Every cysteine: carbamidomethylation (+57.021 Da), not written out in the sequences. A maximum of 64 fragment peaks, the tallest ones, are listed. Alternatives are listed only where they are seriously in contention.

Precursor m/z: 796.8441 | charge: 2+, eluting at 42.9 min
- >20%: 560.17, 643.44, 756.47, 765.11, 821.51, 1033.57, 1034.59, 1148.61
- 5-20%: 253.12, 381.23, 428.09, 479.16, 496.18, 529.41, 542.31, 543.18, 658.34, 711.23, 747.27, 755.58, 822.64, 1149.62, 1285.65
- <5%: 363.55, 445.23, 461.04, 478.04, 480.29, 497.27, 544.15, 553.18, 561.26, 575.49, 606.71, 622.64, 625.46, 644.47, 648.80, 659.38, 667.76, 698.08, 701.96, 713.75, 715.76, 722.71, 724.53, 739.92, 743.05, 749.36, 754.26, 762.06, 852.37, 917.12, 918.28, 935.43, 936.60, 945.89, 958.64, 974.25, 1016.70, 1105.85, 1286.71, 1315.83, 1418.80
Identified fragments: 529.41 [y4], 658.34 [y5 +E], 821.51 [y6 +Y], 1033.57 [y8 +PD], 1148.61 [y9 +D], 1285.65 [y10 +H], 643.44 [y10^2+], 445.23 [b3 +CM(ox)H], 560.17 [b4 +D], 935.43 [b7 +PDY], 428.09 [b3-17], 542.31 [b4-18], 543.18 [b4-17], 754.26 [b6-18], 544.15 [b4-17 13C], 561.26 [b4 13C], 659.38 [y5 13C], 822.64 [y6 13C], 1034.59 [y8 13C], 1149.62 [y9 13C], 1286.71 [y10 13C]
First choice: CM(ox)HDPDYEQLLR
Confidence in the match: 99%
Could also be: none found
Elemental formula: C66H101N19O23S2 | Error: -1.4 ppm | Matched intensity: 58% | Bond coverage: 6 of 11 | Source protein: Amine oxidase (IL4I1, A0A8D0TQD1) | Protein positions: 45-56 | Protein's organism: Sus scrofa

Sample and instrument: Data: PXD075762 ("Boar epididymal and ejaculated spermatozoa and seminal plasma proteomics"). The biological source of the sample is Sus scrofa domesticus. Recorded for this sample: strain: Pietrain; material: epididymal spermatozoa; health: mature fertile; fraction: gel band 18; extract: SDS extraction, SDS-PAGE in-gel tryptic digest. Protein cleavage by trypsin. Mass spectrometer: LTQ Orbitrap Velos. Fragmentation method: CID. Fragments were measured at unit resolution, so match them within 0.5 m/z.